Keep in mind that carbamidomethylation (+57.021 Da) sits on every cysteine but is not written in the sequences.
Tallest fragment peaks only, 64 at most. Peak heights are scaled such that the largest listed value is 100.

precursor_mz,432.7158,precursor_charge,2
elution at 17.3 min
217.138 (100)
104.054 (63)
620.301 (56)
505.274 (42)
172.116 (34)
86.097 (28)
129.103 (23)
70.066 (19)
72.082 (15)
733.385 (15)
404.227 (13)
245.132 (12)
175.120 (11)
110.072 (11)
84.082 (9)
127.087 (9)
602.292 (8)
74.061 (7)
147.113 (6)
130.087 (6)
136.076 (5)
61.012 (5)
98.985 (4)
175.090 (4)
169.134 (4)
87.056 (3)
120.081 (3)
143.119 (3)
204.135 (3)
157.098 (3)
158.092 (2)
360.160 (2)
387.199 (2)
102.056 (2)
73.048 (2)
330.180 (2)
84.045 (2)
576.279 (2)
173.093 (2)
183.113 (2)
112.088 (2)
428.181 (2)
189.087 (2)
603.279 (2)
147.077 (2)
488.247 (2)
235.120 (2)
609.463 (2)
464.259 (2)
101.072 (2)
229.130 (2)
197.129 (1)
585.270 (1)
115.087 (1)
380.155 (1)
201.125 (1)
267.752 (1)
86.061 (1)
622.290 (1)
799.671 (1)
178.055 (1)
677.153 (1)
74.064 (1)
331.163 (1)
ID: MLDTGTAR
Est. probability: 99%
Molecular formula: C34H61N11O13S; Explained intensity: 64%; Backbone bonds with an ion: 5 of 7; Organism: Gibberella zeae; Precursor neutral mass: 863.417 Da
Peak assignments:
217.138 (100) <a2>
104.054 (63) <immonium M>
620.301 (56) <y6>
505.274 (42) <y5>
172.116 (34) <?>
86.097 (28) <immonium L/I>
129.103 (23) <?>
70.066 (19) <?>
72.082 (15) <?>
733.385 (15) <y7>
404.227 (13) <y4>
245.132 (12) <b2>
175.120 (11) <y1>
110.072 (11) <?>
84.082 (9) <?>
127.087 (9) <?>
602.292 (8) <y6-H2O>
74.061 (7) <immonium T>
147.113 (6) <?>
130.087 (6) <?>
136.076 (5) <?>
61.012 (5) <?>
98.985 (4) <?>
175.090 (4) <?>
169.134 (4) <?>
87.056 (3) <?>
120.081 (3) <?>
143.119 (3) <?>
204.135 (3) <?>
157.098 (3) <?>
158.092 (2) <y1-NH3>
360.160 (2) <b3>
387.199 (2) <y4-NH3>
102.056 (2) <?>
73.048 (2) <?>
330.180 (2) <y3-NH3>
84.045 (2) <?>
576.279 (2) <?>
173.093 (2) <internal-TA>
183.113 (2) <?>
112.088 (2) <immonium R-NH3>
428.181 (2) <?>
189.087 (2) <?>
603.279 (2) <y6-NH3>
147.077 (2) <?>
488.247 (2) <y5-NH3>
235.120 (2) <?>
609.463 (2) <?>
464.259 (2) <?>
101.072 (2) <?>
229.130 (2) <y2-NH3>
197.129 (1) <?>
585.270 (1) <?>
115.087 (1) <?>
380.155 (1) <?>
201.125 (1) <?>
267.752 (1) <?>
86.061 (1) <?>
622.290 (1) <?>
799.671 (1) <?>
178.055 (1) <?>
677.153 (1) <?>
74.064 (1) <?>
331.163 (1) <internal-TGTA>

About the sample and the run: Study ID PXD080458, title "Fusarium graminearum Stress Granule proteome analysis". Source organism: Fusarium graminearum. The sample: extract: stress granule-enriched fraction. Digestion enzyme: trypsin. For these measurements the instrument was Q Exactive.